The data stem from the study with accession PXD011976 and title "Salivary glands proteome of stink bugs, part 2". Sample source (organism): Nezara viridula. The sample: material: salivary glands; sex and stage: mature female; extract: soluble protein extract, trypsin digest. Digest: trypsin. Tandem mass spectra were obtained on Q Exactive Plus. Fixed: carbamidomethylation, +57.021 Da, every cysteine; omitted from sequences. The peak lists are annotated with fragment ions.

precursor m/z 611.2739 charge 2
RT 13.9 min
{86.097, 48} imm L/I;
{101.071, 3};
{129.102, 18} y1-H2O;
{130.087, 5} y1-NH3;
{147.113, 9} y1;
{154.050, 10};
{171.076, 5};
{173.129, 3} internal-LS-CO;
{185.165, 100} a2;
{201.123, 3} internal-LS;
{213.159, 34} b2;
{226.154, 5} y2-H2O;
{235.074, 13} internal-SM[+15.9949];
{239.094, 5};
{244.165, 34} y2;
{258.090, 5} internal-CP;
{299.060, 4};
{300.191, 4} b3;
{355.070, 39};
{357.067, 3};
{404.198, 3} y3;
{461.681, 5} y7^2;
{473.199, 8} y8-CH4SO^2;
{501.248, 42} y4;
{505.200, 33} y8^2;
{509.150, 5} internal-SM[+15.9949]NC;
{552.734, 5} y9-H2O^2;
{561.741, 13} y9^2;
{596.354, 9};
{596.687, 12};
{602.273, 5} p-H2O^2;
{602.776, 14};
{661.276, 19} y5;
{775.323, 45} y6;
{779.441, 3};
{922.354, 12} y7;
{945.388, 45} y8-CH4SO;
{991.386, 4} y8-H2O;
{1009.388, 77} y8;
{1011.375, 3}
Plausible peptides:
  VLSM[+15.9949]NCPCPK | 0.99
Mods: oxidation on M4; Formula: C49H84N14O16S3; Monoisotopic mass: 1220.5352 Da; Precursor error: -1.6 ppm; Explained intensity: 84%; Bonds covered: 9 of 9; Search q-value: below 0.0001; Source protein: acid phosphatase (NEZAVI_LOCUS8492, A0A9P0MQG2); Residues: 154-163; Protein's organism: Nezara viridula; Precursor neutral mass: 1220.533 Da